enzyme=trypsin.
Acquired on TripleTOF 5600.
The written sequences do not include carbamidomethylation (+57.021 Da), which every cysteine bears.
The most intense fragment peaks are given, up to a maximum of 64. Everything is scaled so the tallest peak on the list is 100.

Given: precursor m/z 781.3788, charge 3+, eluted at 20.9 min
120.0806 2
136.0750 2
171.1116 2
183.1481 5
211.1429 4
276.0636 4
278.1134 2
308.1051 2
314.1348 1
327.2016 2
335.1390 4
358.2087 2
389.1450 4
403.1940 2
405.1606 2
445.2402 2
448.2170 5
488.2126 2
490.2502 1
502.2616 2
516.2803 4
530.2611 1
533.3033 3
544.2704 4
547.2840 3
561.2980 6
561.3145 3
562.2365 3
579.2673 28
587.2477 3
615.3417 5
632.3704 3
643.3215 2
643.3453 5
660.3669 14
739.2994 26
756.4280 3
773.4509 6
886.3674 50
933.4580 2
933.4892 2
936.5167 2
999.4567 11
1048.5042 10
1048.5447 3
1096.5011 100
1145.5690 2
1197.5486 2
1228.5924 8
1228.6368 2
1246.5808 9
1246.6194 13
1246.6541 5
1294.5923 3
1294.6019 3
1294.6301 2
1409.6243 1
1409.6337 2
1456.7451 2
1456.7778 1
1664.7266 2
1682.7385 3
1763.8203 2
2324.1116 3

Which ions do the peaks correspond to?
1096.5011 is y8; 886.3674 is y6; 579.2673 is y4; 739.2994 is y5; 660.3669 is b6; 1246.6194 is b11; 999.4567 is y7; 1048.5042 is b9; 1228.5924 is b11-18; 561.2980 is b5; 773.4509 is b7; 183.1481 is internal PI-28; 643.3453 is b6-17; 448.2170 is b4; 544.2704 is b5-17; 389.1450 is internal LCD; 276.0636 is internal CD; 211.1429 is internal PI; 1682.7385 is y13; 562.2365 is y4-17; 756.4280 is b7-17; 632.3704 is a6; 1294.6019 is y10; 533.3033 is a5; 488.2126 is internal VLCD; 136.0750 is imm(Y); 358.2087 is internal PIF; 1197.5486 is y9; 308.1051 is internal FC; 405.1606 is internal FCP; 933.4892 is b8; 278.1134 is internal YN; 327.2016 is internal NLV; 1664.7266 is y13-18; 1409.6337 is y11; 1456.7451 is b13; 120.0806 is imm(F); 1763.8203 is b15; 1145.5690 is b10; 171.1116 is b2; 314.1348 is internal DPT

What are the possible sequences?
LGYNLVLCDPTPIFCPFCR (firm, 99%)

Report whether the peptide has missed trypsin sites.
There are none.